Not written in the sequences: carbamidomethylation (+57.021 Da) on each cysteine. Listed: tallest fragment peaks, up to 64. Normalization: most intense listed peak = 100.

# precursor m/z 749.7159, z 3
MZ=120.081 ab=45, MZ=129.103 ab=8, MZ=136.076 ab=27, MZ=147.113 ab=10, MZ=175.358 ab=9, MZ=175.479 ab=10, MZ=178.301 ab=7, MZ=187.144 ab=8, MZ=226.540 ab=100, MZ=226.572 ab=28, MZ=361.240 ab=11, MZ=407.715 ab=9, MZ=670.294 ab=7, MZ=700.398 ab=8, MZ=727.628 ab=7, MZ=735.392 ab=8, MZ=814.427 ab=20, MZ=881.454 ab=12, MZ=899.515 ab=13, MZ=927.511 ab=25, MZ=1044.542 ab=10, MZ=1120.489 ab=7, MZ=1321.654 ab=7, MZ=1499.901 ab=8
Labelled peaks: imm(F) = 120.081, y1-H2O = 129.103, imm(Y) = 136.076, y1 = 147.113, y3 = 361.240, b7++ = 407.715, y6-NH3 = 735.392, b7 = 814.427, y7 = 881.454, a8 = 899.515, b8 = 927.511, y8 = 1044.542
Best candidate: LRPEFNGLFEYEEYVTLK
ID confidence: 0.90
Modified residues: none
Chemical formula: C106H155N23O31
Calculated monoisotopic mass: 2246.1259 Da
Mass error: -0.0 ppm
Share of listed intensity explained: 49%
Backbone bonds with an ion: 6 of 17
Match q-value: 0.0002
Neutral mass: 2246.126 Da

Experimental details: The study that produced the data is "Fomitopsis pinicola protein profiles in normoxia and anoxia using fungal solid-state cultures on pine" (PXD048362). The sample was sourced from Fomitopsis pinicola. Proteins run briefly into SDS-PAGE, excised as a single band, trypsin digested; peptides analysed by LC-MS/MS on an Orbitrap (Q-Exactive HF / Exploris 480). Proteins were subjected to digestion with trypsin. MS/MS acquired on Orbitrap Exploris 480.